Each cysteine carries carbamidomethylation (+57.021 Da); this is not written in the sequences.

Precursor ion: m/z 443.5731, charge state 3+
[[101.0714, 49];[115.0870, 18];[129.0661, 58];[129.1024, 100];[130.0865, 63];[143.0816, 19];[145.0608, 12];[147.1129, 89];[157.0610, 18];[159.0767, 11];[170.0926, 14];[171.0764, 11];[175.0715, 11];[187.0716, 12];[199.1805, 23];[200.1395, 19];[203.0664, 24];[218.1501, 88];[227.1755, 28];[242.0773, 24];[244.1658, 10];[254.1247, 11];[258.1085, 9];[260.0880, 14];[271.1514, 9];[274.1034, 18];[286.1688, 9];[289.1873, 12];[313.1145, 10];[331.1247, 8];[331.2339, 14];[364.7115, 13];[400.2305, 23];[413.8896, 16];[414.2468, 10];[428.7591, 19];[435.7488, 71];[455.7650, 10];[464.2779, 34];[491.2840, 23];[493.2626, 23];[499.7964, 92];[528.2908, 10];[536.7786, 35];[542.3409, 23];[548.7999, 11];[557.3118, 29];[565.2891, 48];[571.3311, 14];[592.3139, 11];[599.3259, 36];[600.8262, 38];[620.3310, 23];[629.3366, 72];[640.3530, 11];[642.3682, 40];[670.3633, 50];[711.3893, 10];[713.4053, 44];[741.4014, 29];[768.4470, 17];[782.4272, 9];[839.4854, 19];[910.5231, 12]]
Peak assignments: y1 (147.1129), y2 (218.1501), y3 (289.1873), y5 (542.3409), y8^2 (428.7591), y9^2 (464.2779), y10^2 (499.7964), y11^2 (557.3118), y12^2 (600.8262), y13^2 (629.3366), b2 (129.0661), b4 (331.1247), y1-18 (129.1024), y1-17 (130.0865), y2-18 (200.1395), y7-17 (768.4470), y8-17 (839.4854), y9-17 (910.5231), y9-17^2 (455.7650), y10-17^2 (491.2840), y11-17^2 (548.7999), y12-17^2 (592.3139), y13-18^2 (620.3310), b4-18 (313.1145), a2 (101.0714), internal-AA-28 (115.0870), internal-AA (143.0816), internal-GS (145.0608), internal-AS (159.0767), internal-SD-28 (175.0715), internal-DA (187.0716), internal-SD (203.0664), internal-GSD-18 (242.0773), internal-DAA (258.1085), internal-GSD (260.0880), internal-SDA (274.1034)
Proposed sequence: AGSDAAASRPRAAK, 99%
Theoretical neutral mass: 1327.6957 Da; Matched intensity: 63%; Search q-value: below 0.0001; Source protein: Large ribosomal subunit protein eL6 (Rpl6, P47911); Position in protein: 19-32; Neutral mass: 1327.697 Da
Further peaks fit a co-eluting peptide: NRSIGAAAK, 2+, precursor 444.26. Ions: b2 (271.1514), b5 (528.2908), b6 (599.3259), b7 (670.3633), b8 (741.4014)

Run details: Biological source: Mus musculus. Conditions of this sample: fraction: SAX fraction pH 11. The proteins were cleaved with trypsin. Fragmentation: HCD.